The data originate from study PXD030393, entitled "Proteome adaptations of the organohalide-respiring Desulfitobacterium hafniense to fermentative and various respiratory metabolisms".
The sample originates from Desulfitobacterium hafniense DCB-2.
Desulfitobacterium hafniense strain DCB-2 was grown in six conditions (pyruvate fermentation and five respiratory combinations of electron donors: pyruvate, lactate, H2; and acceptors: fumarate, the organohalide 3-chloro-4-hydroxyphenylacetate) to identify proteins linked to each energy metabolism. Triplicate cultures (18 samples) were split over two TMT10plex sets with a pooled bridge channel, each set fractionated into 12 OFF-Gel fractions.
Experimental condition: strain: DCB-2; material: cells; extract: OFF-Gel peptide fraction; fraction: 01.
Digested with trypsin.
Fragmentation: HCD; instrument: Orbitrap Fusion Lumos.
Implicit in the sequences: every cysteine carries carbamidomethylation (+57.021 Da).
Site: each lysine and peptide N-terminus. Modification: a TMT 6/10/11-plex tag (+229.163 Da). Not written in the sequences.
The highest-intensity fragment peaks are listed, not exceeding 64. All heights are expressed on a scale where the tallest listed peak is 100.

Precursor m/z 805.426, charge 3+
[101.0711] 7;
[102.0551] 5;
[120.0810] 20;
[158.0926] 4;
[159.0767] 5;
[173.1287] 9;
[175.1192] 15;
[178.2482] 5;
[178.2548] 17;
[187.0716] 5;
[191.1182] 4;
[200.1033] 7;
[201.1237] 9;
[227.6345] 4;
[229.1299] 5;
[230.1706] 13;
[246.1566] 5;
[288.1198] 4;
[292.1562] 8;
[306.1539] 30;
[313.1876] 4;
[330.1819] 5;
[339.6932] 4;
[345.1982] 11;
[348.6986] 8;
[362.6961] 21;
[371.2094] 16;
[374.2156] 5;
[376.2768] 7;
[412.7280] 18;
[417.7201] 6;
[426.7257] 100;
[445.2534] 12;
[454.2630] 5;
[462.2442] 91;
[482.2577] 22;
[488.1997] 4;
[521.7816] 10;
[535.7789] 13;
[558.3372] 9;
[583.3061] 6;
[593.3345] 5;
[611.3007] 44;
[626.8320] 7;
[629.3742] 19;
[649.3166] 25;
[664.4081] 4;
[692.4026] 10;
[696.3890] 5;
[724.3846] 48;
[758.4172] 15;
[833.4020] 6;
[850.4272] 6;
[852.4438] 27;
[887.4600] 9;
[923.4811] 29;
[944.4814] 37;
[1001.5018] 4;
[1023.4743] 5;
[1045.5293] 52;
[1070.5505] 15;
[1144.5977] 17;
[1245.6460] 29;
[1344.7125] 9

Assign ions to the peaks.
y1+ +R = 175.1192, y2+ +A = 246.1566, y3+ +Q = 374.2156, y4+ +A = 445.2534, y5+ +L = 558.3372, y6+ +A = 629.3742, y7+ +E = 758.4172, y8+ +E = 887.4600, y9+ +G = 944.4814, y10+ +T = 1045.5293, y11+ +V = 1144.5977, y12+ +T = 1245.6460, y13+ +V = 1344.7125, b1+ +D = 345.1982, b2+ +H = 482.2577, b3+ +E = 611.3007, b3++ = 306.1539, b4+ +L = 724.3846, b4++ = 362.6961, b5+ +Q = 852.4438, b5++ = 426.7257, b6+ +A = 923.4811, b6++ = 462.2442, b7+ +F = 1070.5505, b7++ = 535.7789, y1-NH3+ = 158.0926, y2-NH3+ = 229.1299, b5-H2O++ = 417.7201, b9-H2O++ = 626.8320, a2+ = 454.2630, a3+ = 583.3061, a4+ = 696.3890, internal TG = 159.0767, internal VT-CO = 173.1287, internal GE = 187.0716, internal QA = 200.1033, internal VT = 201.1237, internal TGE = 288.1198, internal LQA = 313.1876, imm(Q) = 101.0711, imm(E) = 102.0551, imm(F) = 120.0810, cleaved tag = 230.1706

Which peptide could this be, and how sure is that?
DHELQAFVTVTGEEALAQAR - almost certain, 99%

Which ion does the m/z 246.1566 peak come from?
What appears at m/z 246.1566 is y2+, namely the last 2 residues (AR), charge 1+.